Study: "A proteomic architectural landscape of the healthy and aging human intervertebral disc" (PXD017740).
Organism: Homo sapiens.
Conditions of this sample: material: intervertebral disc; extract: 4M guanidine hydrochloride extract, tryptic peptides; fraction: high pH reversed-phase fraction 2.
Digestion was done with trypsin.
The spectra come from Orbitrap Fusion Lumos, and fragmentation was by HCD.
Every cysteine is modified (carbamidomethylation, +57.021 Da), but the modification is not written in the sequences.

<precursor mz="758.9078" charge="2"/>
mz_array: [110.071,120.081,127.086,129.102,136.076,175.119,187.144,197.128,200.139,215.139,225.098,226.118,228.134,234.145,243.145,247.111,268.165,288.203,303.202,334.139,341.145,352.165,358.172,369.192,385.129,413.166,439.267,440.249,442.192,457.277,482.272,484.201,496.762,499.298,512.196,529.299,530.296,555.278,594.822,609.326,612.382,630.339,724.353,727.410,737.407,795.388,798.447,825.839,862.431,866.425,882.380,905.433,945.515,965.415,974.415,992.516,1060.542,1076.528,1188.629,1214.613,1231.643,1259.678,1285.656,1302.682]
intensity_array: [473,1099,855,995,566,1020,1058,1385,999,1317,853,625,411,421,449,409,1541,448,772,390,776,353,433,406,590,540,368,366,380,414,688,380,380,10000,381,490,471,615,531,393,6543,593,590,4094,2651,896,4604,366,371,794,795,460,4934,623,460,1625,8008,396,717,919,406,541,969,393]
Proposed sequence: LTAK(carb)DFADIPNLR
Match confidence: 90%
Modified residues: carbamylation on K4
Molecular formula: C67H109N19O21
Calculated mass: 1515.8045 Da
Mass error: -2.3 ppm
Matched intensity: 70%
Bonds covered: 10 of 12
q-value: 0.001
Species: Homo sapiens
Order taken from the database: L1-T2, P10-N11
Identified fragments: 120.081 Imm-F, 175.119 y1, 187.144 a2, 197.128 b2-H2O, 200.139 internal NL-CO, 215.139 b2, 228.134 internal NL, 243.145 internal AK(carb), 268.165 b3-H2O, 288.203 y2, 334.139 internal DFA, 358.172 internal AK(carb)D, 439.267 b4-H2O, 440.249 b4-NH3, 457.277 b4, 482.272 y4-NH3, 499.298 y4, 555.278 b5-NH3, 612.382 y5, 727.410 y6, 798.447 y7, 905.433 b8, 945.515 y8, 1060.542 y9, 1214.613 y10-NH3, 1231.643 y10, 1285.656 y11-NH3, 1302.682 y11